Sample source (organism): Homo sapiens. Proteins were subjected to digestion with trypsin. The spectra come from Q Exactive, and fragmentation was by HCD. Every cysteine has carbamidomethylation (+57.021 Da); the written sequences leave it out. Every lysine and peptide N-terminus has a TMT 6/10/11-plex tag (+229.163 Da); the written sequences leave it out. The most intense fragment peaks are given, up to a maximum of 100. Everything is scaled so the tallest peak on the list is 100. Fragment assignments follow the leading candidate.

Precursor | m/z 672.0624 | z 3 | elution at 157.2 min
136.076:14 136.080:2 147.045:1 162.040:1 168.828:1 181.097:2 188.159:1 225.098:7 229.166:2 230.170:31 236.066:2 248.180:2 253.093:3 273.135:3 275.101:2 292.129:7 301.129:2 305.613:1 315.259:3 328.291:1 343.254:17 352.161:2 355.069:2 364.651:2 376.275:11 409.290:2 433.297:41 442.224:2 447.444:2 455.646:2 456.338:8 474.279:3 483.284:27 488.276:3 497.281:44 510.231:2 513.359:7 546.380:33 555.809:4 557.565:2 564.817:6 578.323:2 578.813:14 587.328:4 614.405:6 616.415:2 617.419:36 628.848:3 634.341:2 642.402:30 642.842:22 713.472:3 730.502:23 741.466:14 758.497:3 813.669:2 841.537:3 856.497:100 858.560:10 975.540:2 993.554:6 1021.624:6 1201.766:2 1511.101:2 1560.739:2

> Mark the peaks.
{"376.28": "y1 +K", "433.30": "y2 +G", "546.38": "y3 +L", "617.42": "y4 +A", "730.50": "y5 +L", "858.56": "y6 +Q", "1021.62": "y7 +Y", "343.25": "b1 +L", "456.34": "b2 +L", "513.36": "b3 +G", "642.40": "b4 +E", "741.47": "b5 +V", "856.50": "b6 +D", "993.55": "b7 +H", "497.28": "b7²⁺", "578.81": "b8²⁺ +Y", "642.84": "b9²⁺ +Q", "713.47": "y5-NH3", "841.54": "y6-NH3", "628.85": "y9-NH3²⁺", "975.54": "b7-H2O", "488.28": "b7-H2O²⁺", "315.26": "a1", "614.41": "a4", "225.10": "int. DH-CO", "253.09": "int. DH", "273.14": "int. HY-CO", "292.13": "int. YQ", "301.13": "int. HY", "352.16": "int. VDH", "136.08": "immonium Y", "230.17": "whole tag"}

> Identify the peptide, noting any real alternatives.
LLGEVDHYQLALGK - 99%

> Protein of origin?
Ficolin-3 (FCN3, O75636), residues 200 to 213.

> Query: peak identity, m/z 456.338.
m/z: 456.338 | Ion: b2 | Description: the first 2 residues (LL), charge 1+

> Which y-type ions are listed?
y1, y2, y3, y4, y5, y6 and y7.

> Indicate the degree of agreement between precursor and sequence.
The calculated m/z equals 672.0628; accordingly, the error equals -0.5 ppm.